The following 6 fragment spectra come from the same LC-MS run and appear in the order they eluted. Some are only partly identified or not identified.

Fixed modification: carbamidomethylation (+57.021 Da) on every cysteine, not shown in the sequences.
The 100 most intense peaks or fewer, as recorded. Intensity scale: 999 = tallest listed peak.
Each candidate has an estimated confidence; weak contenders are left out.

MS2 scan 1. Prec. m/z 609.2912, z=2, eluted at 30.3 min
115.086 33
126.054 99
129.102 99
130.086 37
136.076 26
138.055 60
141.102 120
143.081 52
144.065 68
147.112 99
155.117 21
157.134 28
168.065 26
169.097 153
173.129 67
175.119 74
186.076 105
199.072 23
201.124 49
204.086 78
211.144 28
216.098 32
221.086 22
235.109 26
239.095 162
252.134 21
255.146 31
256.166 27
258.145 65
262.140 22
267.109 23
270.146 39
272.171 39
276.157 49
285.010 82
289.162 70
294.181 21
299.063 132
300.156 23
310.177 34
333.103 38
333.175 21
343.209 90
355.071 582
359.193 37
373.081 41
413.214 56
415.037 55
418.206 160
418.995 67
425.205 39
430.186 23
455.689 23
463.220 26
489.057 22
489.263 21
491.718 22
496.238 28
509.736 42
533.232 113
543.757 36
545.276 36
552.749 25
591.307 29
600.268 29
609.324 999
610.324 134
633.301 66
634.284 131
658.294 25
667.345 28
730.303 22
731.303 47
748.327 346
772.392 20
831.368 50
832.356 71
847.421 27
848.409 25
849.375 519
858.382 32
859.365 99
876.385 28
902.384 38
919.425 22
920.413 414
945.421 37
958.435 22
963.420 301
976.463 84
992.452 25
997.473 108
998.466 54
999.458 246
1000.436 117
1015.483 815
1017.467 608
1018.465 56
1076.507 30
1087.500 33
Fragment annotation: 175.12: y1 +R | 289.16: y2 +N | 418.21: y3 +E | 533.23: y4 +N(+0.98) | 634.28: y5 +T | 748.33: y6 +N | 849.38: y7 +T | 920.41: y8 +A | 1017.47: y9 +P | 552.75: y10++ +S | 201.12: b2 +LS | 730.30: y6-H2O | 731.30: y6-NH3 | 831.37: y7-H2O | 832.36: y7-NH3 | 902.38: y8-H2O | 999.46: y9-H2O | 1000.44: y9-NH3 | 543.76: y10-H2O++ | 667.35: b7-H2O | 173.13: a2 | 252.13: int(PAT-H2O) | 270.15: int(PAT) | 600.27: int(PATNTN(+0.98)) | 1018.47: y9 M+1
Best hit: LSPATNTN(+0.98)ENR
Probability correct: 0.99
Alternatives: none close
PTMs: deamidation on N8; Formula: C48H80N16O21; Calculated monoisotopic mass: 1216.5684 Da; Precursor mass error: -0.4 ppm

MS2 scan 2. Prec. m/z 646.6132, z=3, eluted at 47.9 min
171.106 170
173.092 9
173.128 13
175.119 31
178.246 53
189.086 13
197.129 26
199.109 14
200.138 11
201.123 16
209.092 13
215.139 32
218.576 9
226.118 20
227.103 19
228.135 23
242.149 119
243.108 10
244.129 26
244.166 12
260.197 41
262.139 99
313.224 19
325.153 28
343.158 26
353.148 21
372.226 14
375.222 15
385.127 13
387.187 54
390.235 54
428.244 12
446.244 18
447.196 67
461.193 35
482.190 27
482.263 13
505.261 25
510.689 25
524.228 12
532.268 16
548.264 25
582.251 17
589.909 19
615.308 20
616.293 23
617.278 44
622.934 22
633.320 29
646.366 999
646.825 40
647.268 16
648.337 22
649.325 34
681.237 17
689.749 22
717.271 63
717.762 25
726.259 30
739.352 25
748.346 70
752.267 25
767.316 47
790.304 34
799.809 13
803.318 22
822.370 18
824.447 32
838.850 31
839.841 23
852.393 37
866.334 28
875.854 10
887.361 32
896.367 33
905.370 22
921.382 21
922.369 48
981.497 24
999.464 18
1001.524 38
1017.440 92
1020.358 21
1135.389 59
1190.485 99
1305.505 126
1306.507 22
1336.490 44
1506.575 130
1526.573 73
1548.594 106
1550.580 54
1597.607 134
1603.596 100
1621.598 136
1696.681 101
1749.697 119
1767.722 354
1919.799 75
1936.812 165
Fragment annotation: 262.14: y2 +DK | 390.24: y3 +K | 505.26: y4 +D | 633.32: y5 +Q | 748.35: y6 +D | 1017.44: y9 +PGD | 1526.57: y14 | 1597.61: y15 +A | 1696.68: y16 +V | 1767.72: y17 +A | 589.91: y17+++ | 622.93: y18+++ +V | 242.15: b3 +AVA | 921.38: b10 | 1190.49: b13 +PGD | 1305.51: b14 +D | 1548.59: b16 +QD | 838.85: b17++ +K | 896.37: b18++ +D | 244.13: y2-H2O | 372.23: y3-H2O | 615.31: y5-H2O | 616.29: y5-NH3 | 790.30: y15-H2O++ | 839.84: y16-H2O++ | 1749.70: y17-H2O | 875.85: y17-NH3++ | 887.36: b18-H2O++ | 228.14: int(VAG) | 1306.51: b14 M+1
Best hit: AVAVAGMGPEPGDDQDKDK plus a calcium ion in place of two protons (+37.947 Da), site not determined
Probability correct: 0.90
Alternatives: none close

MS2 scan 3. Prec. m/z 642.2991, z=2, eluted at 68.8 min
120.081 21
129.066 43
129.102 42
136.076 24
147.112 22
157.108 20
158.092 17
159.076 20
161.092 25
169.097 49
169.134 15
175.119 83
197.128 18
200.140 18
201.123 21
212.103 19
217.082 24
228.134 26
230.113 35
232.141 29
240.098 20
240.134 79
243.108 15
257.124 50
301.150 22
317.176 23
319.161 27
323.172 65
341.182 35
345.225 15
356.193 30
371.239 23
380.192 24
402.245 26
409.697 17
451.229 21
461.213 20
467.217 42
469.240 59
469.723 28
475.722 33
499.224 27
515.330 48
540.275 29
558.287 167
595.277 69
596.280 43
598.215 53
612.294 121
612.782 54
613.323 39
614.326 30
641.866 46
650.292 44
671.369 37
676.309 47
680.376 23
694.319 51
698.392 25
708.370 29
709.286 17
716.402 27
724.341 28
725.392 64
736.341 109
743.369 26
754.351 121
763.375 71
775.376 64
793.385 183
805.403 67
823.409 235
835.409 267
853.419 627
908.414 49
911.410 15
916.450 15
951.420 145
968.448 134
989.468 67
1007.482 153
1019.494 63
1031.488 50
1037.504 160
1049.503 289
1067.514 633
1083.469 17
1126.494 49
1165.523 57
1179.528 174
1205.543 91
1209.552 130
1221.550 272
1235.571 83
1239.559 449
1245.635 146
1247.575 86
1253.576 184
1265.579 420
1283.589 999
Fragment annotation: 175.12: y1 +R | 232.14: y2 +G | 345.23: y3 +I | 402.25: y4 +G | 515.33: y5 +L | 716.40: y7 +SN | 968.45: y9 +D(+37.95)V | 1067.51: y10 +V | 217.08: b2 +TD | 157.11: y1-H2O | 158.09: y1-NH3 | 698.39: y7-H2O | 951.42: y9-NH3 | 475.72: y9-H2O++ | 1049.50: y10-H2O | 1165.52: y11-NH3 | 1283.59: parent
Best hit: TDVDVSNLGIGR with a calcium ion in place of two protons (+37.947 Da); the site is not settled
Probability correct: 0.90
Alternatives: none close

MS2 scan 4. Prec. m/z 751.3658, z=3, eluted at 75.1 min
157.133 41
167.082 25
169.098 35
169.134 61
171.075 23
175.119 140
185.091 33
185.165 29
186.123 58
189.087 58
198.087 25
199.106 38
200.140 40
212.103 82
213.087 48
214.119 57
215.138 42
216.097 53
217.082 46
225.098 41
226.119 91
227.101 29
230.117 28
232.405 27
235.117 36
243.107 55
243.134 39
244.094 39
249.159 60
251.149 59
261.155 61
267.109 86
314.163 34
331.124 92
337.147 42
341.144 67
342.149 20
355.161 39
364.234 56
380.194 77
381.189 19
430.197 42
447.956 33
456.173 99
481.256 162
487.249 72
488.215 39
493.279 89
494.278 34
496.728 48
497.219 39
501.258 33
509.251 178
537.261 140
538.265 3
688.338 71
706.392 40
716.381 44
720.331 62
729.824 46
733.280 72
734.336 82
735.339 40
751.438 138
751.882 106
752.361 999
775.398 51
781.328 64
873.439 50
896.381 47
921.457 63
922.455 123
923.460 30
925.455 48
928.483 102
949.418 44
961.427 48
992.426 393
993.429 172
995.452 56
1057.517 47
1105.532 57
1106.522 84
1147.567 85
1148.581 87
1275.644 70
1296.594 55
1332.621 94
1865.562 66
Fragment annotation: 261.16: y2 +NK | 537.26: y4 +FE | 781.33: y6 +ED | 992.43: y8 +PN | 496.73: y8++ | 1105.53: y9 +I | 216.10: b2 +TN | 331.12: b3 +N(+0.98) | 430.20: b4 +V | 922.46: b8 | 1147.57: b10 +PQ | 488.22: y8-NH3++ | 198.09: b2-H2O | 775.40: b7-H2O | 501.26: b9-H2O++ | 337.15: int(EPQ-H2O) | 341.14: int(PNE) | 355.16: int(EPQ) | 364.23: int(ILH) | 380.19: int(LHE) | 456.17: int(PNED) | 342.15: int(PNE) M+1 | 538.27: y4 M+1 | 923.46: b8 M+1 | 993.43: y8 M+1
Best hit: TNN(+0.98)VILHEPQIPNEDFENK
Probability correct: 0.85
Alternatives: TN(+0.98)NVILHEPQIPNEDFENK, 0.15
The peaks do not settle the modification site.
PTMs: deamidation on N3; Formula: C98H150N26O35; Calculated monoisotopic mass: 2251.0757 Da; Precursor mass error: -0.1 ppm

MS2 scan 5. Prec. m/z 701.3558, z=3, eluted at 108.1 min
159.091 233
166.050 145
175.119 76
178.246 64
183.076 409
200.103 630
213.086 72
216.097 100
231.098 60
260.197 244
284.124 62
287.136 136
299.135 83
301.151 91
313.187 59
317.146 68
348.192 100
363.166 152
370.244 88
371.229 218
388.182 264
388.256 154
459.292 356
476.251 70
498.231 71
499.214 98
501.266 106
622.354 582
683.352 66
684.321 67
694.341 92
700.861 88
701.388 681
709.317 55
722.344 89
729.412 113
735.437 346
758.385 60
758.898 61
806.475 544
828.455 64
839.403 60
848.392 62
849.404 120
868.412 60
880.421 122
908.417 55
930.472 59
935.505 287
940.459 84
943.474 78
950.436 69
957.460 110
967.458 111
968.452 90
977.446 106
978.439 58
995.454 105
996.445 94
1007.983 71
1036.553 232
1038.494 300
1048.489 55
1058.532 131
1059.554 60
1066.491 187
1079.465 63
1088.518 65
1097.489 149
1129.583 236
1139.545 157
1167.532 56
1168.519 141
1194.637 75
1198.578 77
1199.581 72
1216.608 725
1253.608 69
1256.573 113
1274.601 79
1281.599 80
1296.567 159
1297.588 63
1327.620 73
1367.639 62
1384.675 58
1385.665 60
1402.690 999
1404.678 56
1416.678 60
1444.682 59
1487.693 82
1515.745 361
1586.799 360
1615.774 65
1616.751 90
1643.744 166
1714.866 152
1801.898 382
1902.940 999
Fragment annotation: none made
Best hit: not identified

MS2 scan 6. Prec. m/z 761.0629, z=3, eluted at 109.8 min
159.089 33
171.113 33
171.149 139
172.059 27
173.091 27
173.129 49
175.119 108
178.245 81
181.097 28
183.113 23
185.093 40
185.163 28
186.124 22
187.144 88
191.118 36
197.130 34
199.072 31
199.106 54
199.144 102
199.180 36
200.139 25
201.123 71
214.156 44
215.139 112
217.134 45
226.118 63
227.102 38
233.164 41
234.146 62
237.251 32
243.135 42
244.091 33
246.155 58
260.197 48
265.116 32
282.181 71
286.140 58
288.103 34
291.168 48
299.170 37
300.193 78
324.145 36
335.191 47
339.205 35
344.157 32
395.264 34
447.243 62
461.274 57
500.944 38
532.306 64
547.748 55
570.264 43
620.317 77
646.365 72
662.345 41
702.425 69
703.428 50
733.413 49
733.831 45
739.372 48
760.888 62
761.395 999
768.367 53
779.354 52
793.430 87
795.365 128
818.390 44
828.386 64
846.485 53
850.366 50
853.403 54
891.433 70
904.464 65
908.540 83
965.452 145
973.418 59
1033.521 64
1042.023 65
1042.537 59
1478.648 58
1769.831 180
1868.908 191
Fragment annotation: 234.15: y2 +SK | 291.17: y3 +G | 461.27: y5 +GL | 532.31: y6 +A | 702.43: y8 +AV | 828.39: y16++ | 1769.83: y17 +N | 1868.91: y18 +V | 1042.02: y20++ +TL | 199.14: b2 +VV | 300.19: b3 +T | 965.45: b9 | 1033.52: y20-NH3++ | 282.18: b3-H2O | 395.26: b4-H2O | 171.15: a2 | 299.17: int(AVAG) | 339.21: int(PQI) | 703.43: y8 M+1
Best hit: VVTLVNVSDEFPQIAVAGLGSK plus a calcium ion in place of two protons (+37.947 Da), site not determined
Probability correct: 0.90
Alternatives: none close

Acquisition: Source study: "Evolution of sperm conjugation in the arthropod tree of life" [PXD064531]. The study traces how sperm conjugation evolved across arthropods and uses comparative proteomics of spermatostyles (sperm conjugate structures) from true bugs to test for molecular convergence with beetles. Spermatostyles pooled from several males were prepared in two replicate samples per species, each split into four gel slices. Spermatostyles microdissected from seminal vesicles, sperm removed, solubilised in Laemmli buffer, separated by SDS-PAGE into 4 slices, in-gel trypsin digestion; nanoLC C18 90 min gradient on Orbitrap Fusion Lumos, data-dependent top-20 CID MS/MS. Sample conditions: organism: Cuerna striata; material: spermatostyles (pooled from several males); extract: SDS-PAGE gel slice, in-gel tryptic digest; fraction: gel slice 2. Digestion protease: trypsin. Instrument: Orbitrap Fusion Lumos.